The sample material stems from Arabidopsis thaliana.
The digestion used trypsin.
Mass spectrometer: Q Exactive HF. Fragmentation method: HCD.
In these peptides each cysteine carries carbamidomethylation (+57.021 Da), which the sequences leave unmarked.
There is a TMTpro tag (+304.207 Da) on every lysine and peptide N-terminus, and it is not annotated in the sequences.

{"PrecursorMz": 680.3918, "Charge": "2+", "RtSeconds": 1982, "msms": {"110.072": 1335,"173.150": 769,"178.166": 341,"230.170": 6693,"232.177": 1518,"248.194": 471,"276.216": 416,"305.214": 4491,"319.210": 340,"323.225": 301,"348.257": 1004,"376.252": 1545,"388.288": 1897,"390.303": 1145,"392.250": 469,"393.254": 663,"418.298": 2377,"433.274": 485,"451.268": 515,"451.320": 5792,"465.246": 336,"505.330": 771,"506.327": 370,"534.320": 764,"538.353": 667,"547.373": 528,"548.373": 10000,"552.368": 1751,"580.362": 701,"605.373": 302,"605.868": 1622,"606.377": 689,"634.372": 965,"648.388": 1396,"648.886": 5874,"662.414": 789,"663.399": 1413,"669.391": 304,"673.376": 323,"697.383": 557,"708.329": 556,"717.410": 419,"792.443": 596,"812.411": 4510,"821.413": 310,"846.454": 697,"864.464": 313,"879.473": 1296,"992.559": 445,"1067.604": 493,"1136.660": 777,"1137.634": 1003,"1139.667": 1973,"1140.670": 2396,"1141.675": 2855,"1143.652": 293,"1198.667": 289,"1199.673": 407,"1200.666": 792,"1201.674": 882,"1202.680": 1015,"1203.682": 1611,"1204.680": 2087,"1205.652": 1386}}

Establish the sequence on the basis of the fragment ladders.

The neutral mass is 1358.769 Da for the 2+ precursor at m/z 680.3918.

y ladder, read from the C-terminal end, beginning with water plus a proton (19.018):
y1 451.320: +432.302 = K(+304.21)
y2 548.373: +97.053 = P
y3 663.399: +115.026 = D
Remainder from the last y ion to MH+: 696.38 = a stretch that the mass alone does not identify

The b-ion series, read from the N-terminus, with a start of 1.007 (one proton):
b1 376.252: +375.245 = A with the terminal +304.21
b2 433.274: +57.022 = G
b3 534.320: +101.046 = T
b4 697.383: +163.063 = Y
b5 812.411: +115.028 = D
From the last b ion to the whole peptide (MH+ - H2O): 529.35 = a gap, perhaps K(+304.21) + P

Result: AGTYDPK, 1358.769 Da (calculated).

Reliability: almost certain, 99%
Identified fragments: 451.320 = y1 | 548.373 = y2 | 663.399 = y3 | 376.252 = b1 | 433.274 = b2 | 534.320 = b3 | 697.383 = b4 | 812.411 = b5 | 348.257 = a1 | 506.327 = a3 | 669.391 = a4 | 305.214 = cleaved tag